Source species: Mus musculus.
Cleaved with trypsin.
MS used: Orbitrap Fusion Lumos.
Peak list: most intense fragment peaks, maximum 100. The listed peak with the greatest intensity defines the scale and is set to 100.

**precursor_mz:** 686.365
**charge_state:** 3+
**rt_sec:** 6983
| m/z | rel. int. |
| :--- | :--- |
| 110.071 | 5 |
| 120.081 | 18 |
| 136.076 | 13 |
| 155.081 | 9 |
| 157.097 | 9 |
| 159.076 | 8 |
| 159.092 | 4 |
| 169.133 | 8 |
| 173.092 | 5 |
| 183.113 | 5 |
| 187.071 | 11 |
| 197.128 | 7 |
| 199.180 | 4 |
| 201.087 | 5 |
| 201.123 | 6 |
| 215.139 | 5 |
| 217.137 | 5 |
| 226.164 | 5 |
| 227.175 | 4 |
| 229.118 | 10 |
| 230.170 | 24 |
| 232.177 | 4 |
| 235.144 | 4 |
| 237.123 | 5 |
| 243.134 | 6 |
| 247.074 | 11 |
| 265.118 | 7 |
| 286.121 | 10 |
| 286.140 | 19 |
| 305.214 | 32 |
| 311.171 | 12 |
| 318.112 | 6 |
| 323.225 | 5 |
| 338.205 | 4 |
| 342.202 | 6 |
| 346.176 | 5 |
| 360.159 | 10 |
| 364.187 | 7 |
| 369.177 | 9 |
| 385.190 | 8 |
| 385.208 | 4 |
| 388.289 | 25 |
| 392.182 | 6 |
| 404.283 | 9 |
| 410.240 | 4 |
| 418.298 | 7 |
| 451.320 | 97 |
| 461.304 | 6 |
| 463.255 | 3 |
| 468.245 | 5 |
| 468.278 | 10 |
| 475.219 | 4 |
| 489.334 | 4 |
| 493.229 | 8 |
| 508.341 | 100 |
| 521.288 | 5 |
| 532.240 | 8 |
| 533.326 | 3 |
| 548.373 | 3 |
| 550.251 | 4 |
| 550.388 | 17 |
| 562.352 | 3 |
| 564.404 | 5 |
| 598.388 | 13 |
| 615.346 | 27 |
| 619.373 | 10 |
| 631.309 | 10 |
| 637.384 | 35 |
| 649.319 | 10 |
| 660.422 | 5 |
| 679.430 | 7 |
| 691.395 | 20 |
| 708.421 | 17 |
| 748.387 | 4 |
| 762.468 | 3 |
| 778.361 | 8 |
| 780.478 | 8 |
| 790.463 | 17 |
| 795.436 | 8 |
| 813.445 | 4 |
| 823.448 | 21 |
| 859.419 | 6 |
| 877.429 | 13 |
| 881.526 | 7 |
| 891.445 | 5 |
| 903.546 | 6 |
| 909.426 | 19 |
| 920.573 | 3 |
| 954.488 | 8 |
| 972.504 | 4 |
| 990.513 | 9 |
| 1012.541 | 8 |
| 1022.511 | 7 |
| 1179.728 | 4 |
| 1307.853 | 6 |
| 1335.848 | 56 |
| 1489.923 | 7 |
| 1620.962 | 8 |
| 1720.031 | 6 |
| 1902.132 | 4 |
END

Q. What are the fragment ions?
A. y2 at 508.34, y1 at 451.32, y3 at 637.38, tag ion at 305.21, y5 at 823.45, y4-NH3 at 691.40, b3 at 286.14, y4 at 708.42, b8 at 877.43, imm(Y) at 136.08, y3-H2O at 619.37, b6 at 649.32, int(LMD) at 360.16, b6-H2O at 631.31, b9 at 990.51, b2 at 157.10, y6 at 954.49, int(EVTY) at 493.23, int(VTY) at 364.19, int(VEL) at 342.20, int(MDA) at 318.11, int(YVE) at 392.18, b8-H2O at 859.42, b5-H2O at 468.25, y1(2+) at 226.16, int(VTY-H2O) at 346.18, b7 at 748.39, b4 at 385.21, b9-H2O at 972.50, int(VTYV) at 463.26

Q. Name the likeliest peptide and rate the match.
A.
#1 VGEVTYVELLMDAEGK(tmtpro) [0.99]